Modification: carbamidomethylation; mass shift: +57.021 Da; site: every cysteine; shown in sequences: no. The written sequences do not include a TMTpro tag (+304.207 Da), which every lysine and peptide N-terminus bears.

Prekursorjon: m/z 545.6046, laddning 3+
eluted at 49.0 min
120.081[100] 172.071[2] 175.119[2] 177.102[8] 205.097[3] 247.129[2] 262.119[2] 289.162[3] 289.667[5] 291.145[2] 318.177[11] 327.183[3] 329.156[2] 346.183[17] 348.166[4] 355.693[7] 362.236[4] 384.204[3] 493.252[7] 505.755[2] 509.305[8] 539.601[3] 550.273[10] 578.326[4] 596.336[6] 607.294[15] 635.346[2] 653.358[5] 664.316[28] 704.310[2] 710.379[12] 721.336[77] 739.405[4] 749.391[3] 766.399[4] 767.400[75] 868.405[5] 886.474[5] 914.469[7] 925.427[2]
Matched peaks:
- 120.08: immonium F
- 172.07: internal GGG
- 175.12: y1+
- 177.10: internal GF-CO
- 205.10: internal GF
- 247.13: y5++
- 262.12: internal GGF
- 289.16: y3+
- 329.16: y4-NH3+
- 346.18: y4+
- 362.24: b1+
- 493.25: y5+
- 509.31: b2+
- 539.60: precursor-H2O+++
- 550.27: y6+
- 578.33: b3-H2O+
- 596.34: b3+
- 607.29: y7+
- 635.35: b4-H2O+
- 653.36: b4+
- 664.32: y8+
- 704.31: y9-NH3+
- 710.38: b5+
- 721.34: y9+
- 739.41: a6+
- 749.39: b6-H2O+
- 767.40: b6+
- 868.41: y10+
- 886.47: a7+
- 914.47: b7+
- 925.43: y11+
First choice: GFSGGGFGGGGFGGGR
Confidence in the match: 99%
Mods: only the fixed ones | Monoisotopic mass: 1633.7922 Da | Mass error: -0.1 ppm | Intensity explained: 91% | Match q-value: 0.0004 | Order not fixed by the main ion series: none

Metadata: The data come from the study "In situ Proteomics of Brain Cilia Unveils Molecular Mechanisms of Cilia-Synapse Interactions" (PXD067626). The sample was taken from Mus musculus. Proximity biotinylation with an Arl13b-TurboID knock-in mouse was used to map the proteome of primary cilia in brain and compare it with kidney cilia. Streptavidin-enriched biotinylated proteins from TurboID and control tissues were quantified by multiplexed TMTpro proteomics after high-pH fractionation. Sample conditions: extract: streptavidin-enriched biotinylated proteins; fraction: fraction 11. The sample was digested using trypsin. Fragmentation type: HCD.